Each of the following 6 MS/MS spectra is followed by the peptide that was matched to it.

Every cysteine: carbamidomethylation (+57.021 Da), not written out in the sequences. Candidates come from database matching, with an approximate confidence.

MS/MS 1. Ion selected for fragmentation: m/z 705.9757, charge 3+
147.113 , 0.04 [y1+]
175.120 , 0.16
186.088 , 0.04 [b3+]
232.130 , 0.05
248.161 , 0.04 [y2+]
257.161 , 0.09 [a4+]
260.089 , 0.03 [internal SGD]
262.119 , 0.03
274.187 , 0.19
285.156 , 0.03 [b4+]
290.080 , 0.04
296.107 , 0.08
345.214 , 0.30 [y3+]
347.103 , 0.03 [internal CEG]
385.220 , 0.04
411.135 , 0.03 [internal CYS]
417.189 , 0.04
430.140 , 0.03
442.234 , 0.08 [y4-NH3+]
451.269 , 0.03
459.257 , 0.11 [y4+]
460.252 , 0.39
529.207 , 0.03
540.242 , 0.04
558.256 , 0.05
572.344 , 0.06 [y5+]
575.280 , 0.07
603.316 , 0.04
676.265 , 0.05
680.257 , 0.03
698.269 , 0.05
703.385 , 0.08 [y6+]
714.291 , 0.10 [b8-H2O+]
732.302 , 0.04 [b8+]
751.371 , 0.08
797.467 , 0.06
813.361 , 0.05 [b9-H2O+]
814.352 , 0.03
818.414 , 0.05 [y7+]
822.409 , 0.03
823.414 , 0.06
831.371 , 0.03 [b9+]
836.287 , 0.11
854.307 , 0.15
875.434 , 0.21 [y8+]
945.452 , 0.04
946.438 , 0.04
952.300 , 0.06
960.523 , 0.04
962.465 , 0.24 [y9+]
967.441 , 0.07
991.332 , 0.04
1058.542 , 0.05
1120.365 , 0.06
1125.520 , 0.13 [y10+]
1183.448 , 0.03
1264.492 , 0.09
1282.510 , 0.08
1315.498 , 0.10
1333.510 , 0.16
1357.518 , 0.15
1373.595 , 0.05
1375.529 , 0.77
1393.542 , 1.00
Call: AGGVCEGTVCYSGDMLNPTK
Estimated probability: 99%
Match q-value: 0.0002 | Measured neutral mass: 2114.905 Da | Order not fixed by the main ion series: A1-G3, C5-T8

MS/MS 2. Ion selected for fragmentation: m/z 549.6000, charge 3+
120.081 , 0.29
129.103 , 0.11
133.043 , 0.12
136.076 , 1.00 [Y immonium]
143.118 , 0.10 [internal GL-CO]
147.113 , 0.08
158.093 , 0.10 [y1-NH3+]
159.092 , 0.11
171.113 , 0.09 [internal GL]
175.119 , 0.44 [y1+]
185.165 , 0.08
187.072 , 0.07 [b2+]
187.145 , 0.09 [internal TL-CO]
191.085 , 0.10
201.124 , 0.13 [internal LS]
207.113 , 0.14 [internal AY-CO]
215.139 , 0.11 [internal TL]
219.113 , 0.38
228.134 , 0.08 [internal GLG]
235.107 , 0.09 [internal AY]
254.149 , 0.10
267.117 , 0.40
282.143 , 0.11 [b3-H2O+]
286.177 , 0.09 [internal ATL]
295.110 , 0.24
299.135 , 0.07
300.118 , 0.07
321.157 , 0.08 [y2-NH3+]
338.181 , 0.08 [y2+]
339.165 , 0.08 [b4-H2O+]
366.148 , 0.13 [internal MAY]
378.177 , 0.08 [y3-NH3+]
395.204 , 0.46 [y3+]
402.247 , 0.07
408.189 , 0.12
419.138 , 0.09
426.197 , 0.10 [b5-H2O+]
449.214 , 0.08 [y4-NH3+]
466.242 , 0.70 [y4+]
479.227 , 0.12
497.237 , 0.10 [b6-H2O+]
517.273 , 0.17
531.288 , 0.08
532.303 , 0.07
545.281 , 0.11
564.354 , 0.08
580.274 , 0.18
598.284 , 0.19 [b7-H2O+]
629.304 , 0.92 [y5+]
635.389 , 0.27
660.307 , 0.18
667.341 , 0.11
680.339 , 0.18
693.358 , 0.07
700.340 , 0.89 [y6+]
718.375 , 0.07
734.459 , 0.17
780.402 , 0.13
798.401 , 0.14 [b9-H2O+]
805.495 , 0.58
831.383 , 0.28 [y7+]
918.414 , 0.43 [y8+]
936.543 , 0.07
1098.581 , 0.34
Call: EGLGSATLSMAYAGYR
Estimated probability: 99%
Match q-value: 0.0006 | Measured neutral mass: 1645.778 Da | Order not fixed by the main ion series: E1-G2, L3-L8

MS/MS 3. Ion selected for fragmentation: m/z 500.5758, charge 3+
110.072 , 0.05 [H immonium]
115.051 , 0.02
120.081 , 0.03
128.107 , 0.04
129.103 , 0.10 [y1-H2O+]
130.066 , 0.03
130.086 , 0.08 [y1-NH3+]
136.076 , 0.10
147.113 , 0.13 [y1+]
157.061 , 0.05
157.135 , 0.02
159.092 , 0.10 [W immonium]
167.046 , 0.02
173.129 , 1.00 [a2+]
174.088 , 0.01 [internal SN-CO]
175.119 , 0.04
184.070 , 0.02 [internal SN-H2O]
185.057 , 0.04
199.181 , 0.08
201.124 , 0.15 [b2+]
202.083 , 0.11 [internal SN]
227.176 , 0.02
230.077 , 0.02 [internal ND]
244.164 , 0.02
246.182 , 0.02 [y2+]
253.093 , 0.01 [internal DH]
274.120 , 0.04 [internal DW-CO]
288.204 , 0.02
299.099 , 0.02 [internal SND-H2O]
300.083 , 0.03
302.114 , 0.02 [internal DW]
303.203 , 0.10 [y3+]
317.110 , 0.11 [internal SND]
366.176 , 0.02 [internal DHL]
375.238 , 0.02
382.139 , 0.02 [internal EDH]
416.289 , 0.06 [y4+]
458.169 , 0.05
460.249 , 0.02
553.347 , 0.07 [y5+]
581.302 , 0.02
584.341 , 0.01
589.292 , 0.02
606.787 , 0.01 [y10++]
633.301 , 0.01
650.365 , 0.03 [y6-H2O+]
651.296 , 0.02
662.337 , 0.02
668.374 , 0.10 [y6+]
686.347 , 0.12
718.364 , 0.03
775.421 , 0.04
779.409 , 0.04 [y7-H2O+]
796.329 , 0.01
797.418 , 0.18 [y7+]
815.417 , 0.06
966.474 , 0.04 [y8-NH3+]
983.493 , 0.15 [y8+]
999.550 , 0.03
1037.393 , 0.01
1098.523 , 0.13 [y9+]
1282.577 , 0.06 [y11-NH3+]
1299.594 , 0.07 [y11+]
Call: SLSNDWEDHLGVK
Estimated probability: 99%
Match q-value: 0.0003 | Measured neutral mass: 1498.706 Da | Order not fixed by the main ion series: S1-L2

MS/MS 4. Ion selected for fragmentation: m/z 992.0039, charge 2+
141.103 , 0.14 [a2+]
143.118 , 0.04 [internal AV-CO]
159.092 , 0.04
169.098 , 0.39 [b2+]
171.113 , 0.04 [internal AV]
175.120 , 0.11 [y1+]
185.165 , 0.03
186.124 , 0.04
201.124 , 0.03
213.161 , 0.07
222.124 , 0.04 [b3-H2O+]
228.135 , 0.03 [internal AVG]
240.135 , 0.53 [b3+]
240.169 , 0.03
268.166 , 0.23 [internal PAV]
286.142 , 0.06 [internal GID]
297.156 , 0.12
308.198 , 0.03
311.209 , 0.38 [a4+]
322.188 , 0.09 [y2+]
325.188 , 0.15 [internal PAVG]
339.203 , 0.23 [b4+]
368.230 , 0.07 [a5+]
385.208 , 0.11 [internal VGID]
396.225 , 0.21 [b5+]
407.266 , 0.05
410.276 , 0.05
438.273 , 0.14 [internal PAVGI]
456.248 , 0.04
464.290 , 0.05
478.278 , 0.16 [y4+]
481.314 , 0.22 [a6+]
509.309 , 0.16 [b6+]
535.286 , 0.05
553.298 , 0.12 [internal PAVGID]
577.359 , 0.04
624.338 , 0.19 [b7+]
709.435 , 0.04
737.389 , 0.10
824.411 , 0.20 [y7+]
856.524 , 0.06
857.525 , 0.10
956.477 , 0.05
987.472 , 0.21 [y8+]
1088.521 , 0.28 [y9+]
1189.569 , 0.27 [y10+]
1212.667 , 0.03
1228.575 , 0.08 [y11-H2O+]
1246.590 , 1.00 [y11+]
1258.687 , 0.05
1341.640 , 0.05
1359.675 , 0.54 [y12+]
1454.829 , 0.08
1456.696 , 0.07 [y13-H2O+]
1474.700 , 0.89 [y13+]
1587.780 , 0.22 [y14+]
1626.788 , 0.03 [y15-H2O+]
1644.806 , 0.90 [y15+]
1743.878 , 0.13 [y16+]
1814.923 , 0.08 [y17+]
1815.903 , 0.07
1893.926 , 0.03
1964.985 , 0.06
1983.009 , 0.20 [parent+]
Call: APAVGIDLGTTYSCVGVFR
Estimated probability: 99%
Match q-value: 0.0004 | Measured neutral mass: 1981.993 Da | Order not fixed by the main ion series: A1-P2, S13-V15, G16-V17

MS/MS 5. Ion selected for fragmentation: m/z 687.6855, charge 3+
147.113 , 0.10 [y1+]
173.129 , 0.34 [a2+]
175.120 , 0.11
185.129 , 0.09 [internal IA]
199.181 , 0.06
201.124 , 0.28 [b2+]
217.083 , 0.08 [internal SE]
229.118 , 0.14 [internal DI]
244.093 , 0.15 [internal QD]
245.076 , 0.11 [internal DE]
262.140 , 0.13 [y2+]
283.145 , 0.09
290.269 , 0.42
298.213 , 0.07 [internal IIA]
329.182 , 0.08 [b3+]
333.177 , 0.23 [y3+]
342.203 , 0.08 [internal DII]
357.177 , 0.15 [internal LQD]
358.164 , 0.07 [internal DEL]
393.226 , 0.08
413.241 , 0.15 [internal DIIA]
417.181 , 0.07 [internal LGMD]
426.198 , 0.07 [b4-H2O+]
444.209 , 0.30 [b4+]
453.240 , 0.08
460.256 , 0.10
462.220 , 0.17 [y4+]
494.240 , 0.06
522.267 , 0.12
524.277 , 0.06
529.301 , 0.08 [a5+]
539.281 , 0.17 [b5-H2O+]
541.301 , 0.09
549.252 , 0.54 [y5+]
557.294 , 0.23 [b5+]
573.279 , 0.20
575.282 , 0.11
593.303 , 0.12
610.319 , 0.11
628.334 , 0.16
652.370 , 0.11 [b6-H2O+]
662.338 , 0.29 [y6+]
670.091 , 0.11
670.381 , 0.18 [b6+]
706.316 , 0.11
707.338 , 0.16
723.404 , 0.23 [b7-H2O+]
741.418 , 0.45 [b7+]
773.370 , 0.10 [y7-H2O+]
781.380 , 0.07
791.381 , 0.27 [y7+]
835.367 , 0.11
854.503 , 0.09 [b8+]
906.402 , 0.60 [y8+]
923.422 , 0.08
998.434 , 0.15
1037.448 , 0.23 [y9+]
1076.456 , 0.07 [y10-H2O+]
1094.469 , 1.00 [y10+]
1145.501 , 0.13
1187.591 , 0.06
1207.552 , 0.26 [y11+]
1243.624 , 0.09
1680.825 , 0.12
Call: SLQDIIAILGMDELSEADK
Estimated probability: 99%
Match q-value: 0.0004 | Measured neutral mass: 2060.035 Da | Order not fixed by the main ion series: S1-L2

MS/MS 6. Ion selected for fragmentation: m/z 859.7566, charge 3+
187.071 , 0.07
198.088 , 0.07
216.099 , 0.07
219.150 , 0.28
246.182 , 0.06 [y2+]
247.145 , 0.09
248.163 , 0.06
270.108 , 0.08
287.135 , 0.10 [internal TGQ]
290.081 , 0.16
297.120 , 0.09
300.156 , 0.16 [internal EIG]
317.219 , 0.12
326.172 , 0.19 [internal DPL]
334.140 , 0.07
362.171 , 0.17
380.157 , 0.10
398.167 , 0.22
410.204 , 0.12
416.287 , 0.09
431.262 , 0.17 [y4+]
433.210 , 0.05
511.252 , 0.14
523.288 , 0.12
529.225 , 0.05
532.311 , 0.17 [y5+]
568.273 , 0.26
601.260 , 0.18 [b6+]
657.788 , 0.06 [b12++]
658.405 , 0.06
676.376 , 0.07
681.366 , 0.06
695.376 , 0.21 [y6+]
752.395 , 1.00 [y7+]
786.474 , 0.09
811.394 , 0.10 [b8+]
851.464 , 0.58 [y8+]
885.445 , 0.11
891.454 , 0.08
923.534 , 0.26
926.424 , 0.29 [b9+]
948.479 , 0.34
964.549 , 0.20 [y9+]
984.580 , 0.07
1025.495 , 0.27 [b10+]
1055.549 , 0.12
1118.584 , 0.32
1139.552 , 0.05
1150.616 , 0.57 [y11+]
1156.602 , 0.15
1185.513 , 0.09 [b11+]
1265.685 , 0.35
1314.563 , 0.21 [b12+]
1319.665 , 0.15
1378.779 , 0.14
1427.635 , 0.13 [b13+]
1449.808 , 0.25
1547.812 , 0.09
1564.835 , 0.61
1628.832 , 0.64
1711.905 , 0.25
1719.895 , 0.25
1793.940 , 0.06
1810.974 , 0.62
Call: AKGDNDPLDVCEIGELVGYTGQVK
Estimated probability: 99%
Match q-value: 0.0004 | Measured neutral mass: 2576.248 Da | Order not fixed by the main ion series: A1-D6, P7-L8, G14-E15, G21-Q22, V23-K24

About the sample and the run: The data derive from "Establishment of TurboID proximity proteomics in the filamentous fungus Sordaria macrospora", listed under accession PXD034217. Species: Sordaria macrospora. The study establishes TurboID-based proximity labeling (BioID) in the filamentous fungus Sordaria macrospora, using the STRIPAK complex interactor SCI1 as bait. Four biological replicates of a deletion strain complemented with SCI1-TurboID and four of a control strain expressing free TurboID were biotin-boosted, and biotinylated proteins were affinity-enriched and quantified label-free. Mycelium ground in liquid nitrogen, lysed, SDS-denatured; biotinylated proteins enriched on Strep-Tactin Sepharose, short SDS-PAGE, in-gel trypsin digest, C18 StageTips; nanoLC C18 50 cm, Q Exactive HF, HCD, label-free quantification (MaxQuant). Protein cleavage by trypsin. Data were collected on Q Exactive HF. The peak lists were processed by MaxQuant, which moves fragments of known charge to their 1+ m/z.